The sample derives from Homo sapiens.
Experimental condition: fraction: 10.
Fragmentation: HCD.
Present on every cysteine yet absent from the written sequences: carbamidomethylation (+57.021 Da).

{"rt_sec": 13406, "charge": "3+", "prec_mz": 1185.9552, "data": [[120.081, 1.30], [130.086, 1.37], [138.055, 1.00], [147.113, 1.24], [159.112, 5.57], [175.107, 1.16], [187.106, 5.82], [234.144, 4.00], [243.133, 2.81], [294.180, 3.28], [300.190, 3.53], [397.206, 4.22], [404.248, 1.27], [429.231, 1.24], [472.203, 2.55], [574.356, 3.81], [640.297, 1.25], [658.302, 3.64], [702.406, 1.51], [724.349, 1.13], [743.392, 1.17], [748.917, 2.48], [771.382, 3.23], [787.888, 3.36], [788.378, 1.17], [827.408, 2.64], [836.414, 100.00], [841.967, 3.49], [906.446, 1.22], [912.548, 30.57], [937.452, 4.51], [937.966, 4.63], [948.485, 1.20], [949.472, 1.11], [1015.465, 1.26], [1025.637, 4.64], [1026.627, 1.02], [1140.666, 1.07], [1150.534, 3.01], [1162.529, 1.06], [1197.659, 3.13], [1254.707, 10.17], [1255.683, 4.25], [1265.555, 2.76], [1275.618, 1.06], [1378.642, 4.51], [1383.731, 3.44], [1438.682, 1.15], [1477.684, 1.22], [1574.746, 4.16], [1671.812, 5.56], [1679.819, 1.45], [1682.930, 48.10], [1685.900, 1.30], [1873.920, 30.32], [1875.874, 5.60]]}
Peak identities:
130.086	y1-NH3
147.113	y1
159.112	y3²⁺
187.106	int SV
243.133	int LE
300.190	y3-NH3
404.248	y4
429.231	int SVLE
574.356	y6
702.406	y7
748.917	y15²⁺
841.967	y17²⁺
912.548	y9
937.452	b17²⁺
1025.637	y10
1140.666	y11
1254.707	y13
1383.731	y14
1682.930	y17
1873.920	b17
Candidates:
1) GAPGDLTSLEN[Deamidated]ERQIYKSVLEGGDIPLQGLSGLK (prob. 45%)
2) GAPGDLTSLENERQ[Deamidated]IYKSVLEGGDIPLQGLSGLK (prob. 40%)
The fragments leave the site open.
Protein: Sorbin and SH3 domain-containing protein 1 (SORBS1, Q9BX66)
Position in protein: 667-700
Measured neutral mass: 3554.844 Da